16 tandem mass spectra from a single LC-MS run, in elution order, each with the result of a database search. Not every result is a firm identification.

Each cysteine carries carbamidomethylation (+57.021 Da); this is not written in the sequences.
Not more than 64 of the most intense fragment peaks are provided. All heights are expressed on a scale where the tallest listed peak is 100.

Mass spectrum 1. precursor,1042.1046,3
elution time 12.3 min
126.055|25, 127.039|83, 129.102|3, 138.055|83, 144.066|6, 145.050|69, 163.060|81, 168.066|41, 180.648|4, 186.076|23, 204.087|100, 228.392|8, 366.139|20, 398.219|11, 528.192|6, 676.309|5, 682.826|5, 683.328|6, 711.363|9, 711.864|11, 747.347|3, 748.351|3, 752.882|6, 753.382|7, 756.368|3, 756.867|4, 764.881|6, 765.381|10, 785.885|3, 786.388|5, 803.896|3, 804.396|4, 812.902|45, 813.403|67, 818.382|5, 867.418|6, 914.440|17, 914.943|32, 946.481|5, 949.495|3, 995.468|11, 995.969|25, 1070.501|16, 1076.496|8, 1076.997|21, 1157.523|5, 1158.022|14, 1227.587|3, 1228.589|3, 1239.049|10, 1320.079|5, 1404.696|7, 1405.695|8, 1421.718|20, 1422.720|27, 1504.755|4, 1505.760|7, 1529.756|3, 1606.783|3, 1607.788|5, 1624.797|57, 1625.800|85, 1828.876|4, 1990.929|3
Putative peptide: LFHYDAAKN[Glycan:HexNAc2Hex8]QSK
Confidence: 0.90
Interpreted peaks: 398.219 b3 | 676.309 b5 | 747.347 b6 | 818.382 b7 | 946.481 b8 | 129.102 y1-H2O | 138.055 HexNAc fragment oxonium | 144.066 HexNAc fragment oxonium | 168.066 HexNAc-2H2O oxonium | 186.076 HexNAc-H2O oxonium | 204.087 HexNAc oxonium | 366.139 HexHexNAc oxonium | 528.192 Hex2HexNAc oxonium | 711.363 Y0^2 | 812.902 Y1^2 | 914.440 Y2^2 | 995.468 Y3^2 | 1076.496 Y4^2 | 1157.523 Y5^2 | 1421.718 Y0 | 1624.797 Y1 | 711.864 Y0^2+i | 813.403 Y1^2+i | 914.943 Y2^2+i | 995.969 Y3^2+i | 1422.720 Y0+i | 1625.800 Y1+i

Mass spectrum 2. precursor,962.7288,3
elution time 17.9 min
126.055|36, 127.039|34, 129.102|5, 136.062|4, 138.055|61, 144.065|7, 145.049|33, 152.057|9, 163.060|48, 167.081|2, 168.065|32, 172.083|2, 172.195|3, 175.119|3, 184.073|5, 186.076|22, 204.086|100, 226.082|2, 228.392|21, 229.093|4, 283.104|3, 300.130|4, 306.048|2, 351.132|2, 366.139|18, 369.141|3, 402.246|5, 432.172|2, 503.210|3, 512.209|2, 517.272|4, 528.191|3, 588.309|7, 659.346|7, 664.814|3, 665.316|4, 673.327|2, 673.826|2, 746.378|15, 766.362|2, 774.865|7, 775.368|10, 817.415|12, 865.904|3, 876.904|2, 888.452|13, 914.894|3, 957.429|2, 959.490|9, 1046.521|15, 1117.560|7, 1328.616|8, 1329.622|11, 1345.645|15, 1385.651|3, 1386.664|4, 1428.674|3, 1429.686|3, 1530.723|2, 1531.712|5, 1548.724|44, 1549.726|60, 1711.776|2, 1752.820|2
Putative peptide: NN[Glycan:HexNAc2Hex7]ASAAASAADNLR
Confidence: 0.90
Interpreted peaks: 175.119 y1 | 402.246 y3 | 517.272 y4 | 588.309 y5 | 659.346 y6 | 746.378 y7 | 817.415 y8 | 888.452 y9 | 959.490 y10 | 1046.521 y11 | 1117.560 y12 | 229.093 b2 | 300.130 b3 | 283.104 b3-NH3 | 512.209 b6-NH3 | 138.055 HexNAc fragment oxonium | 144.065 HexNAc fragment oxonium | 168.065 HexNAc-2H2O oxonium | 186.076 HexNAc-H2O oxonium | 204.086 HexNAc oxonium | 366.139 HexHexNAc oxonium | 528.191 Hex2HexNAc oxonium | 673.327 Y0^2 | 774.865 Y1^2 | 957.429 Y3^2 | 1345.645 Y0 | 1548.724 Y1 | 673.826 Y0^2+i | 775.368 Y1^2+i | 1549.726 Y1+i

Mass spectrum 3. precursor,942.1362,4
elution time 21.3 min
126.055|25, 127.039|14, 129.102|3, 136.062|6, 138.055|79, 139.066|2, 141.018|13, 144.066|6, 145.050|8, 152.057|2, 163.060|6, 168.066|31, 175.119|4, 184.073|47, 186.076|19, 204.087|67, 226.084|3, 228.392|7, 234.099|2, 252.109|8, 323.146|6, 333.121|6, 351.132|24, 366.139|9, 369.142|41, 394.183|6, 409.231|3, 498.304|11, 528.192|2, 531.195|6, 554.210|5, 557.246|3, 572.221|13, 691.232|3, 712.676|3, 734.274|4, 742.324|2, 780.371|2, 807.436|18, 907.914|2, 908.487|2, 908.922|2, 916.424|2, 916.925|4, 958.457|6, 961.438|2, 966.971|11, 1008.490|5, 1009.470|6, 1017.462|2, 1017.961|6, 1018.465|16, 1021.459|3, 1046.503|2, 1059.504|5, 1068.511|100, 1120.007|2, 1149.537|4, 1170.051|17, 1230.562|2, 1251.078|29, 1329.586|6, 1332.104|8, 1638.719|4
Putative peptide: GGHAAYGQAVNYHM[Oxidation]VNK carrying about 1931 Da of N-glycan of unsettled composition, taking the precursor as the M+2 isotope peak
Confidence: 0.90
Interpreted peaks: 252.109 b3 | 323.146 b4 | 394.183 b5 | 557.246 b6 | 742.324 b8 | 129.102 y1-H2O | 234.099 b3-H2O | 138.055 HexNAc fragment oxonium | 144.066 HexNAc fragment oxonium | 168.066 HexNAc-2H2O oxonium | 186.076 HexNAc-H2O oxonium | 204.087 HexNAc oxonium | 366.139 HexHexNAc oxonium | 528.192 Hex2HexNAc oxonium | 916.925 Y0^2 | 1018.465 Y1^2 | 1120.007 Y2^2

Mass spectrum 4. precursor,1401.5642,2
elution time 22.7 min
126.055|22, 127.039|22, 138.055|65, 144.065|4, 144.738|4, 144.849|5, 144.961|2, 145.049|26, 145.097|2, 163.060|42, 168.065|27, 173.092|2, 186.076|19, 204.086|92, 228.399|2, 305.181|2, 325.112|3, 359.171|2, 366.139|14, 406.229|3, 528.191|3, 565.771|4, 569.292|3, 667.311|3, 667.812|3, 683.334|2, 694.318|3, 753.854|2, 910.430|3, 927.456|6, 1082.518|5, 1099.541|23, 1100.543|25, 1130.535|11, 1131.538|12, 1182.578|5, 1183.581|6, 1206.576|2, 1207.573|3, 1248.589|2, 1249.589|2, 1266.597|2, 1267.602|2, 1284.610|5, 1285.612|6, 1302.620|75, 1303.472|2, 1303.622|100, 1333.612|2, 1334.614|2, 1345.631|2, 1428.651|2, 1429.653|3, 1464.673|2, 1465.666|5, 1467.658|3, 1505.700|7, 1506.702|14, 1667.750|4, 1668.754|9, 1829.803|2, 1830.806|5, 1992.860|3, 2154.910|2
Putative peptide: ATPFN[Glycan:HexNAc2Hex8]YTTGK
Confidence: 0.90
Interpreted peaks: 305.181 y3 | 406.229 y4 | 569.292 y5 | 683.334 y6 | 927.456 y8 | 173.092 b2 | 694.318 b6 | 910.430 y8-NH3 | 145.097 a2 | 138.055 HexNAc fragment oxonium | 144.065 HexNAc fragment oxonium | 168.065 HexNAc-2H2O oxonium | 186.076 HexNAc-H2O oxonium | 204.086 HexNAc oxonium | 366.139 HexHexNAc oxonium | 528.191 Hex2HexNAc oxonium | 1099.541 Y0 | 1302.620 Y1 | 1505.700 Y2 | 1667.750 Y3 | 1829.803 Y4 | 359.171 internal PFN | 1100.543 Y0+i | 1303.622 Y1+i

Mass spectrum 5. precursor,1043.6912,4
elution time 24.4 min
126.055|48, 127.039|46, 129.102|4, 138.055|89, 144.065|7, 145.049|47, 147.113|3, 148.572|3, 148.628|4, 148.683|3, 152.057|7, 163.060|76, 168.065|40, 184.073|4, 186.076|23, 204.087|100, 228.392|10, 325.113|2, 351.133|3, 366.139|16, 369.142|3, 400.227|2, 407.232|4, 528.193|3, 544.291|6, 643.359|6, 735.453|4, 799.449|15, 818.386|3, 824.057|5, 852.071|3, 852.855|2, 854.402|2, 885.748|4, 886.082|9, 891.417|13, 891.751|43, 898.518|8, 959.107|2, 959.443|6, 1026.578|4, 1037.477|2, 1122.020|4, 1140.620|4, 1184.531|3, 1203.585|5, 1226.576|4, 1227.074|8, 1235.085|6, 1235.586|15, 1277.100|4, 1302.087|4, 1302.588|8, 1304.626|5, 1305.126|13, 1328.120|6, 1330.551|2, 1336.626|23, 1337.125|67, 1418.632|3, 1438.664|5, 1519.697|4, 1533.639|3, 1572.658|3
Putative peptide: LN[Glycan:HexNAc2Hex8]GTHQTGCSSADNGAVGVVHM[Oxidation]IK
Confidence: 0.90
Interpreted peaks: 147.113 y1 | 407.232 y3 | 544.291 y4 | 643.359 y5 | 799.449 y7 | 400.227 y7^2 | 898.518 y8 | 1026.578 y10 | 1140.620 y11 | 129.102 y1-H2O | 735.453 y7-CH4SO | 138.055 HexNAc fragment oxonium | 144.065 HexNAc fragment oxonium | 168.065 HexNAc-2H2O oxonium | 186.076 HexNAc-H2O oxonium | 204.087 HexNAc oxonium | 366.139 HexHexNAc oxonium | 528.193 Hex2HexNAc oxonium | 891.417 Y1^3 | 959.107 Y2^3 | 1235.085 Y0^2 | 1336.626 Y1^2 | 959.443 Y2^3+i | 1235.586 Y0^2+i | 1337.125 Y1^2+i

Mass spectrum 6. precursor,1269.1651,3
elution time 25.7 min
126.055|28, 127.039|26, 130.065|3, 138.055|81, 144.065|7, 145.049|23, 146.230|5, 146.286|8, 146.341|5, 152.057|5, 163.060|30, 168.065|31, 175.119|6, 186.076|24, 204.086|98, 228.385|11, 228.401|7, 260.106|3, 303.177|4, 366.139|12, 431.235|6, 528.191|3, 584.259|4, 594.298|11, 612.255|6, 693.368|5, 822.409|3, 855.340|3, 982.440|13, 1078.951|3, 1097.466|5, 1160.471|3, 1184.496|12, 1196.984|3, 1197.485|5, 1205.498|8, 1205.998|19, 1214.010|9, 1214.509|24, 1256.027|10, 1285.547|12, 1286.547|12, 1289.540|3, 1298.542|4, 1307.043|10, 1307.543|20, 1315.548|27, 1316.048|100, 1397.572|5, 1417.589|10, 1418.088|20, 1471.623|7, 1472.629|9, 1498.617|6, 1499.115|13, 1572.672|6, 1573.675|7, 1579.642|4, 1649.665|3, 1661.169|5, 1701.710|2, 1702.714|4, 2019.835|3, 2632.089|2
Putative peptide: VCTNHN[Glycan:HexNAc2Hex6]ETWTSDCEVYQQR
Confidence: 0.90
Interpreted peaks: 175.119 y1 | 303.177 y2 | 431.235 y3 | 594.298 y4 | 693.368 y5 | 822.409 y6 | 982.440 y7 | 1097.466 y8 | 1184.496 y9 | 1285.547 y10 | 1471.623 y11 | 1572.672 y12 | 1701.710 y13 | 260.106 b2 | 612.255 b5 | 855.340 b7 | 584.259 a5 | 138.055 HexNAc fragment oxonium | 144.065 HexNAc fragment oxonium | 168.065 HexNAc-2H2O oxonium | 186.076 HexNAc-H2O oxonium | 204.086 HexNAc oxonium | 366.139 HexHexNAc oxonium | 528.191 Hex2HexNAc oxonium | 1214.010 Y0^2 | 1315.548 Y1^2 | 1214.509 Y0^2+i | 1286.547 y10+i | 1472.629 y11+i | 1573.675 y12+i | 1702.714 y13+i

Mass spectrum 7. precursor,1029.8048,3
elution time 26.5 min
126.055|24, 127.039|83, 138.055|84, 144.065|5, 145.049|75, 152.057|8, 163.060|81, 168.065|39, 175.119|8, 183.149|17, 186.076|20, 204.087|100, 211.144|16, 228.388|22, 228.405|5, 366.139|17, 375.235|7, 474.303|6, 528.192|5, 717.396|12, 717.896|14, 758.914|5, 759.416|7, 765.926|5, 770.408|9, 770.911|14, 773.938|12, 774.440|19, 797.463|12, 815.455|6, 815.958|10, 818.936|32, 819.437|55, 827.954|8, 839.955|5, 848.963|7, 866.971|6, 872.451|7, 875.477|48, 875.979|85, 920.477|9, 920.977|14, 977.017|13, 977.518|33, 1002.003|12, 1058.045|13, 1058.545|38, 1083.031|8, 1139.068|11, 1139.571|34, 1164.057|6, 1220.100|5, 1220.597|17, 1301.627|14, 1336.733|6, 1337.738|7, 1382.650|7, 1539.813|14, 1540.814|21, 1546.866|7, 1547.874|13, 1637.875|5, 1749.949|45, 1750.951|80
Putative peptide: IPPQTN[Glycan:HexNAc2Hex7]VSHVVTVR
Confidence: 0.90
Interpreted peaks: 175.119 y1 | 375.235 y3 | 474.303 y4 | 797.463 y7 | 1336.733 y12 | 717.396 y13^2 | 211.144 b2 | 819.437 b8-H2O | 183.149 a2 | 138.055 HexNAc fragment oxonium | 144.065 HexNAc fragment oxonium | 168.065 HexNAc-2H2O oxonium | 186.076 HexNAc-H2O oxonium | 204.087 HexNAc oxonium | 366.139 HexHexNAc oxonium | 528.192 Hex2HexNAc oxonium | 773.938 Y0^2 | 875.477 Y1^2 | 977.017 Y2^2 | 1058.045 Y3^2 | 1139.068 Y4^2 | 1220.100 Y5^2 | 1546.866 Y0 | 1749.949 Y1 | 717.896 y13^2+i | 774.440 Y0^2+i | 875.979 Y1^2+i | 1337.738 y12+i | 1547.874 Y0+i | 1750.951 Y1+i

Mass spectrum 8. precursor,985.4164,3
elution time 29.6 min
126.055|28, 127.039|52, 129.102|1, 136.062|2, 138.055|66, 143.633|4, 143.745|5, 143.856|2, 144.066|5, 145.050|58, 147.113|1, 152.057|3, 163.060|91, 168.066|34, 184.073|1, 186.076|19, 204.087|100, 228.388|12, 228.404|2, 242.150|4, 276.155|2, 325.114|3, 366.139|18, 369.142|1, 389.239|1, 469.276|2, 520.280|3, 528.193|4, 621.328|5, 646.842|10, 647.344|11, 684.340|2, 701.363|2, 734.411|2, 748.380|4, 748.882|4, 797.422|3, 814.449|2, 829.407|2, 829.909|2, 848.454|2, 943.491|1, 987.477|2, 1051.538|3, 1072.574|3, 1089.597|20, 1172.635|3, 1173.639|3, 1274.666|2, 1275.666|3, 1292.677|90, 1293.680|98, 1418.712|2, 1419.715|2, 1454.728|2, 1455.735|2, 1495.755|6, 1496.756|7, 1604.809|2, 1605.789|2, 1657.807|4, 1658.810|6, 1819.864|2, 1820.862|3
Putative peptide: IQN[Glycan:HexNAc2Hex9]LTMIEK
Confidence: 0.90
Interpreted peaks: 147.113 y1 | 276.155 y2 | 389.239 y3 | 520.280 y4 | 621.328 y5 | 734.411 y6 | 848.454 y7 | 242.150 b2 | 469.276 b4 | 701.363 b6 | 814.449 b7 | 943.491 b8 | 129.102 y1-H2O | 684.340 b6-NH3 | 797.422 b7-NH3 | 138.055 HexNAc fragment oxonium | 144.066 HexNAc fragment oxonium | 168.066 HexNAc-2H2O oxonium | 186.076 HexNAc-H2O oxonium | 204.087 HexNAc oxonium | 366.139 HexHexNAc oxonium | 528.193 Hex2HexNAc oxonium | 646.842 Y1^2 | 748.380 Y2^2 | 829.407 Y3^2 | 1089.597 Y0 | 1292.677 Y1 | 1495.755 Y2 | 1657.807 Y3 | 1819.864 Y4 | 647.344 Y1^2+i | 748.882 Y2^2+i | 829.909 Y3^2+i | 1293.680 Y1+i | 1496.756 Y2+i | 1658.810 Y3+i | 1820.862 Y4+i

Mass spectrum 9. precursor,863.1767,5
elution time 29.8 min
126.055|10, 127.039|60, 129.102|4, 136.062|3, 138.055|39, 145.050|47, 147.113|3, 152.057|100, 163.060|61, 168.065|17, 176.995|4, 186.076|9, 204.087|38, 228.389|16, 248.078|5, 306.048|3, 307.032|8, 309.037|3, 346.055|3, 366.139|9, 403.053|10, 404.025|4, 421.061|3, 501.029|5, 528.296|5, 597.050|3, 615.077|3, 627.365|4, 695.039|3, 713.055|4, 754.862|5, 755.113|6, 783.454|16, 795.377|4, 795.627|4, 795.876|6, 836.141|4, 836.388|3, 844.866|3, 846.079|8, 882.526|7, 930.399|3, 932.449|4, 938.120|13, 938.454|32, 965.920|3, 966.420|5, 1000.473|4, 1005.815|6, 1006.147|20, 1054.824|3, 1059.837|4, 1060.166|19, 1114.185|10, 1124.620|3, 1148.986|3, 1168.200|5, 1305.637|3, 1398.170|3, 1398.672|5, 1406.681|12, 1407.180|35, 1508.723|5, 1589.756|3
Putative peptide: RLN[Glycan:HexNAc2Hex8]GTHQTGCSSADNGAVGVVHMIK
Confidence: 0.90
Interpreted peaks: 147.113 y1 | 528.296 y4 | 627.365 y5 | 783.454 y7 | 882.526 y8 | 1124.620 y11 | 129.102 y1-H2O | 138.055 HexNAc fragment oxonium | 168.065 HexNAc-2H2O oxonium | 186.076 HexNAc-H2O oxonium | 204.087 HexNAc oxonium | 366.139 HexHexNAc oxonium | 938.120 Y1^3 | 1005.815 Y2^3 | 1059.837 Y3^3 | 1406.681 Y1^2 | 938.454 Y1^3+i | 1006.147 Y2^3+i | 1407.180 Y1^2+i

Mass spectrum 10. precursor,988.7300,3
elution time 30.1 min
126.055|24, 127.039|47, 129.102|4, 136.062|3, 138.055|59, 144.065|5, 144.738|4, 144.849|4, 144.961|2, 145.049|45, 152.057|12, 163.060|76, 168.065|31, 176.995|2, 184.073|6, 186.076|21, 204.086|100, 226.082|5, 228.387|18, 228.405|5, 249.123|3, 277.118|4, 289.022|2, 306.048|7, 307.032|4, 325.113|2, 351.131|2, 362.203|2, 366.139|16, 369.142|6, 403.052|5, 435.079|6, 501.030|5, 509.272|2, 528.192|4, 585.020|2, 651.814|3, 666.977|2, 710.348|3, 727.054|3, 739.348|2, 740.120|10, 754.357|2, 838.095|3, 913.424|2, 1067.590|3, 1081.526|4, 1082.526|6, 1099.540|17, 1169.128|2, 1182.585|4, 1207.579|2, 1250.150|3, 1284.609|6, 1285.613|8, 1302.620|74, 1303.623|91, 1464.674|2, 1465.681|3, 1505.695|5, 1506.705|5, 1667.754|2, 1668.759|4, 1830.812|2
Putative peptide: EFISN[Glycan:HexNAc2Hex9]FTNK
Confidence: 0.90
Interpreted peaks: 362.203 y3 | 509.272 y4 | 710.348 y6 | 277.118 b2 | 129.102 y1-H2O | 249.123 a2 | 138.055 HexNAc fragment oxonium | 144.065 HexNAc fragment oxonium | 168.065 HexNAc-2H2O oxonium | 186.076 HexNAc-H2O oxonium | 204.086 HexNAc oxonium | 366.139 HexHexNAc oxonium | 528.192 Hex2HexNAc oxonium | 651.814 Y1^2 | 1099.540 Y0 | 1302.620 Y1 | 1505.695 Y2 | 1667.754 Y3 | 1303.623 Y1+i | 1506.705 Y2+i | 1668.759 Y3+i

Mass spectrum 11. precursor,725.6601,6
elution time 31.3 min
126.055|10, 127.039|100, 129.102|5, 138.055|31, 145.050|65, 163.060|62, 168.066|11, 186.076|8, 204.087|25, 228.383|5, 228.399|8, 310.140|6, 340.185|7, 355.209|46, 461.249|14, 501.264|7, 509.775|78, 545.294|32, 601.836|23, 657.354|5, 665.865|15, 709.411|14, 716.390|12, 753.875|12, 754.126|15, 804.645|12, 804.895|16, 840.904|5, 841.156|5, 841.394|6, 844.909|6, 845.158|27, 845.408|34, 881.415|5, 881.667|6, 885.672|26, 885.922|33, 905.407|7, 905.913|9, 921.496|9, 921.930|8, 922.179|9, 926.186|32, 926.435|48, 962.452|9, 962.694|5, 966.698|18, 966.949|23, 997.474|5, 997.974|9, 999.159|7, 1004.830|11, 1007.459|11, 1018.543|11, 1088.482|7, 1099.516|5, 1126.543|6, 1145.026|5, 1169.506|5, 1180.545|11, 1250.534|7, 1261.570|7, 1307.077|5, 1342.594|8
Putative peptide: no reliable match

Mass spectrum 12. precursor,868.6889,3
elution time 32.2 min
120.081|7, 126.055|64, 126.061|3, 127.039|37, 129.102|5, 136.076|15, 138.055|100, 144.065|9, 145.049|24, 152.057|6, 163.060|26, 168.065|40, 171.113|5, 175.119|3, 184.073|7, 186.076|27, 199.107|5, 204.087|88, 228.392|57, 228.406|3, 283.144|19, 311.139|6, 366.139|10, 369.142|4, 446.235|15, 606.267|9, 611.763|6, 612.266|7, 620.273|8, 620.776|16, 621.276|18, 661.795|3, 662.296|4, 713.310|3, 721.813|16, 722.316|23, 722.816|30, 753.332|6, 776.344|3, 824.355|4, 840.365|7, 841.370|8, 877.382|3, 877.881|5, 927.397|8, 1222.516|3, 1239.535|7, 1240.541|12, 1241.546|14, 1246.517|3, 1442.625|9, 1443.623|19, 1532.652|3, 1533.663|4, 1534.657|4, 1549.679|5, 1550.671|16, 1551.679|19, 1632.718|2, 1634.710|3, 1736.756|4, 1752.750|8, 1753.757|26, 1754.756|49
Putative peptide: YFPTN[Glycan:HexNAc2Hex4]SSFCPSSR
Confidence: 0.90
Interpreted peaks: 175.119 y1 | 446.235 y4 | 606.267 y5 | 753.332 y6 | 840.365 y7 | 927.397 y8 | 1239.535 y11 | 620.273 y11^2 | 311.139 b2 | 1222.516 y11-NH3 | 611.763 y11-NH3^2 | 283.144 a2 | 138.055 HexNAc fragment oxonium | 144.065 HexNAc fragment oxonium | 168.065 HexNAc-2H2O oxonium | 186.076 HexNAc-H2O oxonium | 204.087 HexNAc oxonium | 366.139 HexHexNAc oxonium | 1549.679 Y0 | 1752.750 Y1 | 171.113 internal PT-CO | 199.107 internal PT | 120.081 imm(F) | 136.076 imm(Y) | 612.266 y11-NH3^2+i

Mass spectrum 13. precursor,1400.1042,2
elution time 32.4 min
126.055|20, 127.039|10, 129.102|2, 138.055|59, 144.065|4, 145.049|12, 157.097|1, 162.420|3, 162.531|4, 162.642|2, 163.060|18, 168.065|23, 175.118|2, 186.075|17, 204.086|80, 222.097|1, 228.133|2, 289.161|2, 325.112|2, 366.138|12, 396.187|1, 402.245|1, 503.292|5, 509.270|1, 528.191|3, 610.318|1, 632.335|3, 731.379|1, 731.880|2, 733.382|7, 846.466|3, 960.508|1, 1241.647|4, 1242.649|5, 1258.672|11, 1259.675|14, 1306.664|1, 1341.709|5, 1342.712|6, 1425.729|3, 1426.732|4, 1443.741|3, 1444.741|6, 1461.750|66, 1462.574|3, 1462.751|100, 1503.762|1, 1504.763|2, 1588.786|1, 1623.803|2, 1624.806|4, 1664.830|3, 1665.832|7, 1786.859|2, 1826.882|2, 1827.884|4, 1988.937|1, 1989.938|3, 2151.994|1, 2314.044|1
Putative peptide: GVAAN[Glycan:HexNAc2Hex7]LTETLNR
Confidence: 0.90
Interpreted peaks: 175.118 y1 | 289.161 y2 | 402.245 y3 | 503.292 y4 | 632.335 y5 | 733.382 y6 | 846.466 y7 | 960.508 y8 | 157.097 b2 | 228.133 b3 | 396.187 b5-NH3 | 509.270 b6-NH3 | 610.318 b7-NH3 | 129.102 a2 | 138.055 HexNAc fragment oxonium | 144.065 HexNAc fragment oxonium | 168.065 HexNAc-2H2O oxonium | 186.075 HexNAc-H2O oxonium | 204.086 HexNAc oxonium | 366.138 HexHexNAc oxonium | 528.191 Hex2HexNAc oxonium | 731.379 Y1^2 | 1258.672 Y0 | 1461.750 Y1 | 1664.830 Y2 | 1826.882 Y3 | 1988.937 Y4 | 731.880 Y1^2+i | 1259.675 Y0+i | 1462.751 Y1+i | 1665.832 Y2+i

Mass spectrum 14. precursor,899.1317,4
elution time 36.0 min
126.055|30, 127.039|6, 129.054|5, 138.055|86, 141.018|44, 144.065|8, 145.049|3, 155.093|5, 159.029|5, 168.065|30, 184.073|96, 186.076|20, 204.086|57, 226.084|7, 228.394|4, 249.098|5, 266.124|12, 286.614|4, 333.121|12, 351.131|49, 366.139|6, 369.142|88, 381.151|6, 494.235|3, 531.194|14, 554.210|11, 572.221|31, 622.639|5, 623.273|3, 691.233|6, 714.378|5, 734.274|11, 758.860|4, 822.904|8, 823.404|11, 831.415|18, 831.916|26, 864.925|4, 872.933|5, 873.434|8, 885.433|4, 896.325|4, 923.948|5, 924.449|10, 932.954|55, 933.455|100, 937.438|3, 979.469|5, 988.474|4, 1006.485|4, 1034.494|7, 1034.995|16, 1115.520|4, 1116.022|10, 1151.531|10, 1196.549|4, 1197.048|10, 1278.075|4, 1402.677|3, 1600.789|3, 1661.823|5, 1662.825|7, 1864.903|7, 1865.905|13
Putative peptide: HQDLENSIVDHLN[Glycan:HexNAc4Hex6Fuc1]K isolated at M+1
Confidence: 0.90
Interpreted peaks: 266.124 b2 | 381.151 b3 | 494.235 b4 | 623.273 b5 | 937.438 b8 | 1151.531 b10 | 249.098 b2-NH3 | 138.055 HexNAc fragment oxonium | 144.065 HexNAc fragment oxonium | 168.065 HexNAc-2H2O oxonium | 186.076 HexNAc-H2O oxonium | 204.086 HexNAc oxonium | 366.139 HexHexNAc oxonium | 831.415 Y0^2 | 932.954 Y1^2 | 1034.494 Y2^2 | 1115.520 Y3^2 | 1196.549 Y4^2 | 1661.823 Y0 | 1864.903 Y1 | 831.916 Y0^2+i | 933.455 Y1^2+i | 1034.995 Y2^2+i | 1116.022 Y3^2+i | 1197.048 Y4^2+i | 1662.825 Y0+i | 1865.905 Y1+i

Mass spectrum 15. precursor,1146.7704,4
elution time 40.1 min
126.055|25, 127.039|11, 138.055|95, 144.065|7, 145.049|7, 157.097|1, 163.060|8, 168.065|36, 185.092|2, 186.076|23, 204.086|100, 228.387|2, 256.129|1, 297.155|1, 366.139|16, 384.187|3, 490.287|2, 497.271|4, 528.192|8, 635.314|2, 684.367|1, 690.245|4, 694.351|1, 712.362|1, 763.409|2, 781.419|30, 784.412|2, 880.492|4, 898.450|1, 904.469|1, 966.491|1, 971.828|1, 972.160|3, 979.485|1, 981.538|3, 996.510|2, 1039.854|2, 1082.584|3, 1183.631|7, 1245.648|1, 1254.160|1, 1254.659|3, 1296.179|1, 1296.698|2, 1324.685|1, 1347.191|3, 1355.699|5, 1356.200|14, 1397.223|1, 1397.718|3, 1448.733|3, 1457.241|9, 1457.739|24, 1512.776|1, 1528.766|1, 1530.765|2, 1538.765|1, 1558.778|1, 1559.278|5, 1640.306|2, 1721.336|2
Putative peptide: SPAQLSQANVTNITTTVPGHTLEK with an N-glycan of about 2077 Da, composition not settled
Confidence: 0.90
Interpreted peaks: 490.287 y4 | 684.367 y6 | 781.419 y7 | 880.492 y8 | 981.538 y9 | 1082.584 y10 | 1183.631 y11 | 185.092 b2 | 256.129 b3 | 384.187 b4 | 497.271 b5 | 712.362 b7 | 996.510 b10 | 1324.685 b13 | 763.409 y7-H2O | 694.351 b7-H2O | 979.485 b10-NH3 | 157.097 a2 | 1296.698 a13 | 138.055 HexNAc fragment oxonium | 144.065 HexNAc fragment oxonium | 168.065 HexNAc-2H2O oxonium | 186.076 HexNAc-H2O oxonium | 204.086 HexNAc oxonium | 366.139 HexHexNAc oxonium | 528.192 Hex2HexNAc oxonium | 971.828 Y2^3 | 1254.160 Y0^2 | 1355.699 Y1^2 | 1457.241 Y2^2 | 297.155 internal PAQ | 635.314 internal PGHTLE | 972.160 Y2^3+i | 1254.659 Y0^2+i | 1356.200 Y1^2+i | 1457.739 Y2^2+i

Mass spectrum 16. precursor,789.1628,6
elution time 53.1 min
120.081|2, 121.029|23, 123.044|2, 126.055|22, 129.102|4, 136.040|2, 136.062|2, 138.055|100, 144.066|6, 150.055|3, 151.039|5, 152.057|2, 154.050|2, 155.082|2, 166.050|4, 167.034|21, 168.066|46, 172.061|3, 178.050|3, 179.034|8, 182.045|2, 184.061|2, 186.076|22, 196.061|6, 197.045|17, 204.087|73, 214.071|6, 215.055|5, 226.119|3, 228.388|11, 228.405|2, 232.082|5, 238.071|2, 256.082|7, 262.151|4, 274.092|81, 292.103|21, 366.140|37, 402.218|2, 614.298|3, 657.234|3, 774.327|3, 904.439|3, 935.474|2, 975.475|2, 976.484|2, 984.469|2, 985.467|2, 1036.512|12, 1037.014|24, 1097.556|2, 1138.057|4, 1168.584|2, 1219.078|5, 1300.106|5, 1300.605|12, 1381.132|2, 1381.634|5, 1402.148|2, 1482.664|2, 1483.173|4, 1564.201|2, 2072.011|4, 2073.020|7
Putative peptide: KLCPDCPLLAPLN[Glycan:HexNAc5Hex6NeuAc3]DSR
Confidence: 0.90
Interpreted peaks: 262.151 y2 | 402.218 b3 | 614.298 b5 | 774.327 b6 | 984.469 b8 | 1097.556 b9 | 1168.584 b10 | 138.055 HexNAc fragment oxonium | 144.066 HexNAc fragment oxonium | 168.066 HexNAc-2H2O oxonium | 186.076 HexNAc-H2O oxonium | 204.087 HexNAc oxonium | 274.092 NeuAc-H2O oxonium | 292.103 NeuAc oxonium | 366.140 HexHexNAc oxonium | 657.234 HexHexNAcNeuAc oxonium | 1036.512 Y1^2 | 1138.057 Y2^2 | 1219.078 Y3^2 | 1300.106 Y4^2 | 1381.132 Y5^2 | 2072.011 Y1 | 985.467 b8+i | 1037.014 Y1^2+i | 1300.605 Y4^2+i | 1381.634 Y5^2+i | 2073.020 Y1+i

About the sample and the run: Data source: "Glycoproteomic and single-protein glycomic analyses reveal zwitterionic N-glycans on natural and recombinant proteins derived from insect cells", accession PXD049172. Species in the dataset: Spodoptera frugiperda and Trichoplusia ni. The proteins were cleaved with trypsin. Mass spectrometer: Orbitrap Exploris 480.